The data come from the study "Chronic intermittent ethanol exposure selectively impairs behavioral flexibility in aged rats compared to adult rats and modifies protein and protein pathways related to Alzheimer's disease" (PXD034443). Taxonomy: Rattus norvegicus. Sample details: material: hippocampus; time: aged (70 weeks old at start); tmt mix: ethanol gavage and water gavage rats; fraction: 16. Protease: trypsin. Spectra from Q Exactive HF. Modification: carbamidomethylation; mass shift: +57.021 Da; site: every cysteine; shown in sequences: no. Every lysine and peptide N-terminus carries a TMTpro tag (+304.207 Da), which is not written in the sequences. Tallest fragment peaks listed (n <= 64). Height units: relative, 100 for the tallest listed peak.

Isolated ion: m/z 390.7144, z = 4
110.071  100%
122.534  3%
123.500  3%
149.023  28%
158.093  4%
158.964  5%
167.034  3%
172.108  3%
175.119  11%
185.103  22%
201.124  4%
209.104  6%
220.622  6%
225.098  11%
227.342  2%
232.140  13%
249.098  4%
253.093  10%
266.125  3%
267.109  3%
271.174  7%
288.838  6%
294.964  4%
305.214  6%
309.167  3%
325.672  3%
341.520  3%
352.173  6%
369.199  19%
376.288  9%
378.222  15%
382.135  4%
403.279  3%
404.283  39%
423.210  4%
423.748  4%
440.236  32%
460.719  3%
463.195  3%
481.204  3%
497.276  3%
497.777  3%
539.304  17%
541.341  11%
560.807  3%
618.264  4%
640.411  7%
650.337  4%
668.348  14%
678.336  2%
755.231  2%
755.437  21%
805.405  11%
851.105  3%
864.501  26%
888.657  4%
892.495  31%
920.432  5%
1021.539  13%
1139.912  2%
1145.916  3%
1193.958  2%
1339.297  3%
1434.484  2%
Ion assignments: y1 = 175.12 | y2 = 232.14 | y3 = 369.20 | y3++ = 185.10 | y4 = 440.24 | y4++ = 220.62 | y5 = 539.30 | y6 = 668.35 | y7 = 805.41 | y8 = 920.43 | y8++ = 460.72 | b1 = 404.28 | b2 = 541.34 | b2++ = 271.17 | b3 = 640.41 | b4 = 755.44 | b4++ = 378.22 | b5 = 892.50 | b6 = 1021.54 | b7++ = 560.81 | y1-NH3 = 158.09 | y3-NH3 = 352.17 | y4-NH3 = 423.21 | y6-H2O = 650.34 | y6-H2O++ = 325.67 | a1 = 376.29 | a5 = 864.50 | AH internal = 209.10 | DH-CO internal = 225.10 | HE-H2O internal = 249.10 | DH internal = 253.09 | AHG internal = 266.13 | HE internal = 267.11 | DHE internal = 382.14 | VDHE internal = 481.20 | imm H = 110.07 | tag ion = 305.21
ID: VHVDHEVAHGR
Chance of being right: 99%
Not ruled out: none
Calculated mass: 1558.8289 Da; Mass error: -0.3 ppm; Bond coverage: 10 of 10; From protein: Elongator complex protein 1 (Elp1, Q8VHU4); Residues: 1150-1160